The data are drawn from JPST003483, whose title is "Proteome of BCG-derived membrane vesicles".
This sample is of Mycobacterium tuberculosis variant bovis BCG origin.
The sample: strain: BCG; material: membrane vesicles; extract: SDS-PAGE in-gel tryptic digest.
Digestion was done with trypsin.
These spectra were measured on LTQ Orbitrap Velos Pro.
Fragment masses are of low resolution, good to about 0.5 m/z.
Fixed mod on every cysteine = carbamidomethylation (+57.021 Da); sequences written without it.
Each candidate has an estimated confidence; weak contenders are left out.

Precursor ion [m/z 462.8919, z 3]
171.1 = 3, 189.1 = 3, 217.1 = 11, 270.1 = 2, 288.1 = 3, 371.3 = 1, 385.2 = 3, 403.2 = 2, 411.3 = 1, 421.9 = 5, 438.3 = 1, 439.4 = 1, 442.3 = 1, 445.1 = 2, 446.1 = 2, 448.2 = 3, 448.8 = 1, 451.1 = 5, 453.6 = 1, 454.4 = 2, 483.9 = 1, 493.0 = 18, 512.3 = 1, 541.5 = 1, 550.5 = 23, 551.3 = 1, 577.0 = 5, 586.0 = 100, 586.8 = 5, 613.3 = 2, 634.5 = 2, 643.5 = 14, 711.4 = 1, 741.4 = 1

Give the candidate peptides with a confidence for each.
{"TDADAATQTTHVR": "99%"}

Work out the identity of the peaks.
613.3: y5 | 741.4: y6 | 421.9: y7++ | 493.0: y9++ | 550.5: y10++ | 586.0: y11++ | 643.5: y12++ | 217.1: b2 | 288.1: b3 | 448.2: y8-H2O++ | 577.0: y11-H2O++ | 189.1: a2

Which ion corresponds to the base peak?
m/z 586.0 is identified as y11++, representing the last 11 residues (ADAATQTTHVR), charge 2+.

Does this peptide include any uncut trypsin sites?
Zero missed sites.

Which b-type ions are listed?
b2 and b3.

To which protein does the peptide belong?
Conserved exported protein of uncharacterized function (A4S10_03905, A0A045KCR7), residues 242 to 254 (other genes whose proteins hold it: 1).